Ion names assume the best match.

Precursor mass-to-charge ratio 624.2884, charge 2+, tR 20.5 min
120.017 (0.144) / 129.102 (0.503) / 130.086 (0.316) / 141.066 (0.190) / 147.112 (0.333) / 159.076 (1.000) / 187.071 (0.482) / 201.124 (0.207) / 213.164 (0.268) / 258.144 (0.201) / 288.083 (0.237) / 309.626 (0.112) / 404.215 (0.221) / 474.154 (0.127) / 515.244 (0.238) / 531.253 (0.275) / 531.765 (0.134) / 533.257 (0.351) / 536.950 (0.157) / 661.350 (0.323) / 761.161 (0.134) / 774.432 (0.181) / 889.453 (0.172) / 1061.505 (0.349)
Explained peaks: 129.10 [y1-H2O+], 130.09 [y1-NH3+], 147.11 [y1+], 159.08 [a2+], 187.07 [b2+], 258.14 [y2-H2O+], 288.08 [int GDD], 404.22 [y4+], 474.15 [b5+], 515.24 [y5-H2O+], 531.25 [y10++], 533.26 [y5+], 661.35 [y6+], 774.43 [y7+], 889.45 [y8+], 1061.51 [y10+]
Peptide: DAGDDLKEGAEK 99%
Formula: C50H82N14O23
Theoretical neutral mass: 1246.5677 Da
Precursor mass error: -4.4 ppm
Matched intensity: 80%
Backbone bonds with an ion: 7 of 11
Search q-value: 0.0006
Measured neutral mass: 1246.562 Da
Order not shown by the fragments: D1-A2, G3-D4, G9-E11

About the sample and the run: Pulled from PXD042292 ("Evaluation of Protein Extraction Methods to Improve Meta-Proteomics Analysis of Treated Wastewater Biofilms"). For digestion, trypsin was used. Acquisition instrument: Q Exactive HF.